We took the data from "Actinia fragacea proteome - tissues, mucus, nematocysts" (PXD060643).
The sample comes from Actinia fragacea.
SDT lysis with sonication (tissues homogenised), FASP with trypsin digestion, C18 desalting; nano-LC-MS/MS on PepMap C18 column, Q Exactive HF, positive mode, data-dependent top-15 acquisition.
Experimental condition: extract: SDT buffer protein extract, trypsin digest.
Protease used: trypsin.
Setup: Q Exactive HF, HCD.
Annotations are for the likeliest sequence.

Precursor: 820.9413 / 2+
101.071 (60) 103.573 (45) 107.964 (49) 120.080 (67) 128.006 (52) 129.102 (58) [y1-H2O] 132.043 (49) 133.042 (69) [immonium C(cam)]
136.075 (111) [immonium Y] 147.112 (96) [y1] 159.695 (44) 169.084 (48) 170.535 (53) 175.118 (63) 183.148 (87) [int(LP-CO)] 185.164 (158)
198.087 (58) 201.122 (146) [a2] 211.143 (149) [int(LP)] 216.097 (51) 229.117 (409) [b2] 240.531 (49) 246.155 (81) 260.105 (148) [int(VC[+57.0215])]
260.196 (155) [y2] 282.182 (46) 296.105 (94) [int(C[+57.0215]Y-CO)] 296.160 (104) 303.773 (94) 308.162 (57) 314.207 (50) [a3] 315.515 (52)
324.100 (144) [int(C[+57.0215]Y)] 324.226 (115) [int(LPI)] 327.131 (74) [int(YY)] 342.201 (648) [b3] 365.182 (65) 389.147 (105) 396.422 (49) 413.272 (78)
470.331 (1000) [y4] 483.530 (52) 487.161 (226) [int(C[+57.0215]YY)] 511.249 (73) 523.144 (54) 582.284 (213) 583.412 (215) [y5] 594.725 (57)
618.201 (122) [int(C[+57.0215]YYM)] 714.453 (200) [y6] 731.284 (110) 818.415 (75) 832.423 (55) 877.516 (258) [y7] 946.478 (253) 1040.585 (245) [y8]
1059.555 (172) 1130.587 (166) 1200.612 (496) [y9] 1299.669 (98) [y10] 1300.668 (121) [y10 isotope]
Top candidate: LDLVC[+57.0215]YYMLPIIK
Confidence: very strong, 99%
Molecular formula: C78H125N15O19S2
Precursor mass error: -2.3 ppm
Intensity explained: 66%
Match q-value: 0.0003
Source protein: Prosaposin-like (LOC116306814, A0A6P8IZZ5)
Neutral mass: 1639.868 Da
Order taken from the database: L1-D2, P10-I11